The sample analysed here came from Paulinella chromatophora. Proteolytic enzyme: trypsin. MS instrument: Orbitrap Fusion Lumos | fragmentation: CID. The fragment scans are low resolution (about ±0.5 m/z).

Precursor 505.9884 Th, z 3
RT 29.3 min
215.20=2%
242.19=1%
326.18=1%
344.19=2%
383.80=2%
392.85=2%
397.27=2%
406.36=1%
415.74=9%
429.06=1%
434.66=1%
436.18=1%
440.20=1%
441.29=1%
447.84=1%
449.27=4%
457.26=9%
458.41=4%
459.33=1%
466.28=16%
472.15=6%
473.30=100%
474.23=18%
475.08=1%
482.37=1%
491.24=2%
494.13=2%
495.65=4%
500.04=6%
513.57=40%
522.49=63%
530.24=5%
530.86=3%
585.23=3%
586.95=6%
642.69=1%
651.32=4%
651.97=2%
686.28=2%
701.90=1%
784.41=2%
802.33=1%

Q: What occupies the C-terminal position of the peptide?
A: Lysine, K.

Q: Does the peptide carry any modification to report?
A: Yes, a TMT 6/10/11-plex tag on K7 and a TMT 6/10/11-plex tag on K9.

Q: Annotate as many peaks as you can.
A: 473.30 [y(2)], 415.74 [y(3) 2+], 466.28 [y(4) 2+], 530.24 [y(5) 2+], 586.95 [y(6) 2+], 651.32 [y(7) 2+], 457.26 [b(4)], 585.23 [b(5)], 522.49 [b(7) 2+], 513.57 [b(7)-H2O 2+], 500.04 [p-H2O 3+], 474.23 [y(2) iso1]

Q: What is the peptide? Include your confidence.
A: LTELQTK[TMT6plex]PK[TMT6plex]
Confidence: 99%
Other possibilities: -

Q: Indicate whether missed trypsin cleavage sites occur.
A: None.